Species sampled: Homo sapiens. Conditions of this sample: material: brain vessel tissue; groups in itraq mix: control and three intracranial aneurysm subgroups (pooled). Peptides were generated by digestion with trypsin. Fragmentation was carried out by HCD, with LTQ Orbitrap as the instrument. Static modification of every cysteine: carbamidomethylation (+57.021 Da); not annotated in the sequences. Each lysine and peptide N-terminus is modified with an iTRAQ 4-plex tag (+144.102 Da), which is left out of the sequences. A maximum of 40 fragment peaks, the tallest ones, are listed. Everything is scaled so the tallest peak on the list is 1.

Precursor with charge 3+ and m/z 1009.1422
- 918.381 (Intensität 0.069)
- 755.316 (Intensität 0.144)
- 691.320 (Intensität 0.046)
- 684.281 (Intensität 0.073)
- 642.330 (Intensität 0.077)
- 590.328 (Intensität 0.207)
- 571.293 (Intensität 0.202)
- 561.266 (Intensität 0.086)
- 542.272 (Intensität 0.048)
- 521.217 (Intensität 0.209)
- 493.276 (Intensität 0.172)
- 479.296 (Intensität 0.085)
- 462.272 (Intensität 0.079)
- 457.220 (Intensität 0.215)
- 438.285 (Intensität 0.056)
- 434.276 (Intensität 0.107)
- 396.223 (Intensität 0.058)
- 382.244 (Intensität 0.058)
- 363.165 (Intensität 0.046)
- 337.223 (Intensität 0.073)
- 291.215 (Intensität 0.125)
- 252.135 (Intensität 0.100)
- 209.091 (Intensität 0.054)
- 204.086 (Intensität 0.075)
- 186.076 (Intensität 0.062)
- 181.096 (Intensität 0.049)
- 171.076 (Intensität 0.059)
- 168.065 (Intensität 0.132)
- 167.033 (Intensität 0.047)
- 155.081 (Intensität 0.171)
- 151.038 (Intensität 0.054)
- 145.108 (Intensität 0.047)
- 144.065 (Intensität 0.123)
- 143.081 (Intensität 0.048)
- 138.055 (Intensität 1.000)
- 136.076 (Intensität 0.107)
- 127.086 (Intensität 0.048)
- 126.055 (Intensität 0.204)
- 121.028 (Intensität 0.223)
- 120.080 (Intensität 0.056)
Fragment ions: y5 571.293, y6 +A 642.330, b4 521.217, b5 +Y 684.281, b6 +A 755.316, b7 +Y 918.381, y4-17 457.220, b6-64 691.320, internal PPG 252.135, internal PGLQ 396.223, internal PPPGL 462.272, internal PPGLQ 493.276, internal PPPGLQ 590.328, imm(Y) 136.076
Top hit: GGM[Oxidation]DYAYIPPPGLQPEPGYGYAPNQGR, 60%
Precursor neutral mass: 3024.405 Da